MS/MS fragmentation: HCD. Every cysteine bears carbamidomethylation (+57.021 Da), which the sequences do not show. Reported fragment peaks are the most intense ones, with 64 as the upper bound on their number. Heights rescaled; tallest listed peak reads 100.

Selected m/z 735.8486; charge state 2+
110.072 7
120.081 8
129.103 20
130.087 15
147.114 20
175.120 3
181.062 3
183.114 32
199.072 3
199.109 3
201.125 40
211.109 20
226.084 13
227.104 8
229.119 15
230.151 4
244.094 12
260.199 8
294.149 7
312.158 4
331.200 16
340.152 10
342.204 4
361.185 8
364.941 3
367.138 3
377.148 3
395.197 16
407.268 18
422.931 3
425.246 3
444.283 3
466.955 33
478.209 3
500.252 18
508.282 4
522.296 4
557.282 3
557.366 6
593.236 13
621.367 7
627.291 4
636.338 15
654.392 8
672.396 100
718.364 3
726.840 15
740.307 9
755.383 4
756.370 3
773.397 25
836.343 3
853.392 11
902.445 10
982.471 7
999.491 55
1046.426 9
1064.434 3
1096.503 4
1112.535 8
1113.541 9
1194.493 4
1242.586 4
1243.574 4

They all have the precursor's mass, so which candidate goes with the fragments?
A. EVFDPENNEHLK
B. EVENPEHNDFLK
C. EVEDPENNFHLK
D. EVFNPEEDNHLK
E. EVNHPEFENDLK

Which one? B, EVENPEHNDFLK.

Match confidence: 0.99
Identified fragments:
110.072 imm(H)
120.081 imm(F)
129.103 y1-18
130.087 y1-17
147.114 y1
199.109 internal PE-28
201.125 a2
211.109 b2-18
226.084 internal EN-18
227.104 internal PE
229.119 b2
244.094 internal EN
260.199 y2
340.152 b3-18
367.138 internal HND
377.148 internal NDF
407.268 y3
478.209 internal NPEH
500.252 y8(2+)
522.296 y4
593.236 internal PEHND
636.338 y5
726.840 parent-18(2+)
740.307 internal PEHNDF
755.383 y6-18
756.370 y6-17
773.397 y6
902.445 y7
982.471 y8-17
999.491 y8
1046.426 b9-18
1064.434 b9
1096.503 y9-17
1113.541 y9
1194.493 b10-17
1242.586 y10